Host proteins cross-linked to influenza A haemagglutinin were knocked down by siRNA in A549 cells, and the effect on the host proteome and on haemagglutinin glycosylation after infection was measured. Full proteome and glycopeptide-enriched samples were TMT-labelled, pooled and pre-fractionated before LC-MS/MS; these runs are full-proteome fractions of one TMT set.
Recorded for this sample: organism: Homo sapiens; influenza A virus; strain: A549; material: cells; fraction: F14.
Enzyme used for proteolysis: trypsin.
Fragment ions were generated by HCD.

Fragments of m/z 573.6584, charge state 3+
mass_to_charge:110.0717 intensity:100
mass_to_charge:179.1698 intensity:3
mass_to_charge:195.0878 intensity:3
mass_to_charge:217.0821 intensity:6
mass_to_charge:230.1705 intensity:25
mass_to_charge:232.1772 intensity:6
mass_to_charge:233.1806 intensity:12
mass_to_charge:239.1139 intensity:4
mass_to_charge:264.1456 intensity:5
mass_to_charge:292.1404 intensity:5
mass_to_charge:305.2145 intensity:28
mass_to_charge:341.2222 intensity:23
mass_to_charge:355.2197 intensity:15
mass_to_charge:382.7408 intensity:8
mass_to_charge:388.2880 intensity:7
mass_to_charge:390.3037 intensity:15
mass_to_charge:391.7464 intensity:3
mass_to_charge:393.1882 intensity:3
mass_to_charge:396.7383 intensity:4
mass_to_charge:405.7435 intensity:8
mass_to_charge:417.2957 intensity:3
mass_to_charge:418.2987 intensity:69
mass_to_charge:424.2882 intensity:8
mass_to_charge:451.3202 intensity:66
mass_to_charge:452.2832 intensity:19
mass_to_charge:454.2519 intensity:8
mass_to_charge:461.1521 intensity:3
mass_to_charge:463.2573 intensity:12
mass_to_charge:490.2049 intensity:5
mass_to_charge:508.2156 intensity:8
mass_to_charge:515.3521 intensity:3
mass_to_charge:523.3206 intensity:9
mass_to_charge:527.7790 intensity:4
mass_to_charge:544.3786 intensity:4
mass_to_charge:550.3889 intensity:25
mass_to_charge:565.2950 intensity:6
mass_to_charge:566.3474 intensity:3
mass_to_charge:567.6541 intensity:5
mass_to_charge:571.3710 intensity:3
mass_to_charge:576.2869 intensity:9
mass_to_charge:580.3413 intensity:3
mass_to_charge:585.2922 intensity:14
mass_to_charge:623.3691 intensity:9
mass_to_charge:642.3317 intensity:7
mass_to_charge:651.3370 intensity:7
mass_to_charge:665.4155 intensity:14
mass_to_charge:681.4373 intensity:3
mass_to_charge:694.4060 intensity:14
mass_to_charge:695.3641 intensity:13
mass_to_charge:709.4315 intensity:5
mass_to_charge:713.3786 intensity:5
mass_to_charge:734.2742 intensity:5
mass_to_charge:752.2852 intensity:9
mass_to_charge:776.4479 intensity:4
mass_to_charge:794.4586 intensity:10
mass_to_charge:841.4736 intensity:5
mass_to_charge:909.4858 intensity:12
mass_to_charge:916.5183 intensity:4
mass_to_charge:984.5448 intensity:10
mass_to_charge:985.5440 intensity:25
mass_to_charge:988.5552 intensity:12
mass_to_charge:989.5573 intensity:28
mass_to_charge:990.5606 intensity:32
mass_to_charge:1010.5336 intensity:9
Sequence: [+304.2071]-LPGHTDEDVK[+304.2071] (75%); [+304.2071]-IPGHTDEDVK[+304.2071] (25%)
I/L variants: identical fragment masses.
Ion assignments for the first candidate:
mass_to_charge:110.0717 intensity:100 ann:Imm-H
mass_to_charge:179.1698 intensity:3 ann:?
mass_to_charge:195.0878 intensity:3 ann:internal-GH
mass_to_charge:217.0821 intensity:6 ann:internal-TD
mass_to_charge:230.1705 intensity:25 ann:?
mass_to_charge:232.1772 intensity:6 ann:?
mass_to_charge:233.1806 intensity:12 ann:?
mass_to_charge:239.1139 intensity:4 ann:internal-HT
mass_to_charge:264.1456 intensity:5 ann:?
mass_to_charge:292.1404 intensity:5 ann:internal-PGH
mass_to_charge:305.2145 intensity:28 ann:cleaved tag
mass_to_charge:341.2222 intensity:23 ann:?
mass_to_charge:355.2197 intensity:15 ann:b4²⁺
mass_to_charge:382.7408 intensity:8 ann:?
mass_to_charge:388.2880 intensity:7 ann:?
mass_to_charge:390.3037 intensity:15 ann:a1
mass_to_charge:391.7464 intensity:3 ann:?
mass_to_charge:393.1882 intensity:3 ann:internal-PGHT
mass_to_charge:396.7383 intensity:4 ann:b5-H2O²⁺
mass_to_charge:405.7435 intensity:8 ann:b5²⁺
mass_to_charge:417.2957 intensity:3 ann:?
mass_to_charge:418.2987 intensity:69 ann:b1
mass_to_charge:424.2882 intensity:8 ann:?
mass_to_charge:451.3202 intensity:66 ann:y1
mass_to_charge:452.2832 intensity:19 ann:?
mass_to_charge:454.2519 intensity:8 ann:b6-H2O²⁺
mass_to_charge:461.1521 intensity:3 ann:internal-TDED
mass_to_charge:463.2573 intensity:12 ann:b6²⁺
mass_to_charge:490.2049 intensity:5 ann:?
mass_to_charge:508.2156 intensity:8 ann:internal-PGHTD
mass_to_charge:515.3521 intensity:3 ann:b2
mass_to_charge:523.3206 intensity:9 ann:?
mass_to_charge:527.7790 intensity:4 ann:b7²⁺
mass_to_charge:544.3786 intensity:4 ann:a3
mass_to_charge:550.3889 intensity:25 ann:y2
mass_to_charge:565.2950 intensity:6 ann:y7-H2O²⁺
mass_to_charge:566.3474 intensity:3 ann:?
mass_to_charge:567.6541 intensity:5 ann:parent-H2O³⁺
mass_to_charge:571.3710 intensity:3 ann:?
mass_to_charge:576.2869 intensity:9 ann:b8-H2O²⁺
mass_to_charge:580.3413 intensity:3 ann:?
mass_to_charge:585.2922 intensity:14 ann:b8²⁺
mass_to_charge:623.3691 intensity:9 ann:?
mass_to_charge:642.3317 intensity:7 ann:y9-H2O²⁺
mass_to_charge:651.3370 intensity:7 ann:y9²⁺
mass_to_charge:665.4155 intensity:14 ann:y3
mass_to_charge:681.4373 intensity:3 ann:a4
mass_to_charge:694.4060 intensity:14 ann:?
mass_to_charge:695.3641 intensity:13 ann:?
mass_to_charge:709.4315 intensity:5 ann:b4
mass_to_charge:713.3786 intensity:5 ann:?
mass_to_charge:734.2742 intensity:5 ann:?
mass_to_charge:752.2852 intensity:9 ann:?
mass_to_charge:776.4479 intensity:4 ann:y4-H2O
mass_to_charge:794.4586 intensity:10 ann:y4
mass_to_charge:841.4736 intensity:5 ann:?
mass_to_charge:909.4858 intensity:12 ann:y5
mass_to_charge:916.5183 intensity:4 ann:?
mass_to_charge:984.5448 intensity:10 ann:?
mass_to_charge:985.5440 intensity:25 ann:?
mass_to_charge:988.5552 intensity:12 ann:?
mass_to_charge:989.5573 intensity:28 ann:?
mass_to_charge:990.5606 intensity:32 ann:?
mass_to_charge:1010.5336 intensity:9 ann:y6